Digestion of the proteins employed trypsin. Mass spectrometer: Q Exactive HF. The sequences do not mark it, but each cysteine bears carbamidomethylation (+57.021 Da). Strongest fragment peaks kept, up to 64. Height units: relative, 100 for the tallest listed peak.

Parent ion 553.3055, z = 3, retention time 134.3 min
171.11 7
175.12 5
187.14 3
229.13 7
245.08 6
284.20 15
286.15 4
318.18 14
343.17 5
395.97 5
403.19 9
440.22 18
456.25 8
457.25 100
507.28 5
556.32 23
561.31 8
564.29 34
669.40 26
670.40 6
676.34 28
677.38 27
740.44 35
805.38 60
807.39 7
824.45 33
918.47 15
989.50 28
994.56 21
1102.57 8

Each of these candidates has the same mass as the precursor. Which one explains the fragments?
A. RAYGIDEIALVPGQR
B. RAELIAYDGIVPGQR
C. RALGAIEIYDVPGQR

A, sequence RAYGIDEIALVPGQR. Ion types: b and y; matched: 13 for A, 7 for B and 5 for C.

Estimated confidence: 0.99
Peak assignments: 175.12 = y1+ | 457.25 = y4+ | 229.13 = y4++ | 556.32 = y5+ | 669.40 = y6+ | 740.44 = y7+ | 561.31 = b5+ | 676.34 = b6+ | 805.38 = b7+ | 403.19 = b7++ | 918.47 = b8+ | 989.50 = b9+ | 1102.57 = b10+ | 286.15 = y2-NH3+ | 343.17 = y3-NH3+ | 440.22 = y4-NH3+ | 171.11 = internal-GI | 245.08 = internal-DE | 284.20 = internal-ALV